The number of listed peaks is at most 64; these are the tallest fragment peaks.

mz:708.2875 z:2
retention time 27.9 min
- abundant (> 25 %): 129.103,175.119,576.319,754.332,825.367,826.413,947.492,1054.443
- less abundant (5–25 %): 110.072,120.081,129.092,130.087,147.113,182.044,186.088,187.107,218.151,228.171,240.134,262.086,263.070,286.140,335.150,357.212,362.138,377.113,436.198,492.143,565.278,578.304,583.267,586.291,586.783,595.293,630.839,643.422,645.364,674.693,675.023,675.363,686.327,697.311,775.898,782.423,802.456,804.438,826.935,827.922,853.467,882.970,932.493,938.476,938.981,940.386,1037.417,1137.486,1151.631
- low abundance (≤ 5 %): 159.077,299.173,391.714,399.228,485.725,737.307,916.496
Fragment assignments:
m/z 175.12: y1
m/z 335.15: y2
m/z 436.20: y3
m/z 583.27: y4
m/z 697.31: y5
m/z 754.33: y6
m/z 825.37: y7
m/z 1054.44: y9
m/z 362.14: b3
m/z 737.31: y6-17
m/z 1037.42: y9-17
m/z 187.11: a2
m/z 377.11: int DM[Oxidation]N
m/z 492.14: int DM[Oxidation]ND
m/z 120.08: imm. F
Leading candidate: VDM[Oxidation]NDAGNFTC[Carbamidomethyl]R
ID confidence: 0.99
Modified residues: oxidation on M3 and carbamidomethylation on C11
Chemical formula: C55H86N18O22S2
Calculated monoisotopic mass: 1414.5605 Da
Cleavages seen: 8 of 11
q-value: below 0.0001
From protein: Titin (Ttn, A2ASS6)
Organism: Mus musculus
Observed mass: 1414.560 Da
Order taken from the database: V1-M3, N4-D5

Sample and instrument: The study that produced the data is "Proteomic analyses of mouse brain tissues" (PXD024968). Sample from Mus musculus. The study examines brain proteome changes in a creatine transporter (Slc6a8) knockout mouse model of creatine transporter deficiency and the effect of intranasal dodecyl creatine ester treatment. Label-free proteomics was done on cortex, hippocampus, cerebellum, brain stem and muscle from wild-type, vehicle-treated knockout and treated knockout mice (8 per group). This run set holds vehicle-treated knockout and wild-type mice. Digestion of the proteins employed trypsin. MS2 spectra: HCD, acquired on Q Exactive HF.